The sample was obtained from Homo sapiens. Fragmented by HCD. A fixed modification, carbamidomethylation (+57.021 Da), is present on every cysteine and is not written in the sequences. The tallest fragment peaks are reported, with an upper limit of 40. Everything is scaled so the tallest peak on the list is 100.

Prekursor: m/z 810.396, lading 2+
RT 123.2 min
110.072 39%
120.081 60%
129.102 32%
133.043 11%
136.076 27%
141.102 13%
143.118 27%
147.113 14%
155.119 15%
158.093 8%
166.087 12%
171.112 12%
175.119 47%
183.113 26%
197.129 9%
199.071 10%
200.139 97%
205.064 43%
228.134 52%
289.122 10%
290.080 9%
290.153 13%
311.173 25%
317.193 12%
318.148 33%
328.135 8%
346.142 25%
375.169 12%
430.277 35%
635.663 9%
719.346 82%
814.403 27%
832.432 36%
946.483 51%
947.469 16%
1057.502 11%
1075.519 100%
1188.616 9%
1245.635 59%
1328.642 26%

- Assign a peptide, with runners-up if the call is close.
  {"NIM(+15.99)GIENICELAAR": 0.99}

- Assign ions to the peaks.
  175.119: y1, 317.193: y3, 430.277: y4, 719.346: y6, 832.432: y7, 946.483: y8, 1075.519: y9, 1188.616: y10, 1245.635: y11, 228.134: b2, 375.169: b3, 158.093: y1-NH3, 1057.502: y9-H2O, 311.173: b3-CH4SO, 200.139: a2, 143.118: internal GI-CO, 171.112: internal GI, 205.064: internal M(+15.99)G, 290.080: internal CE, 318.148: internal IM(+15.99)G, 133.043: imm(C(cam))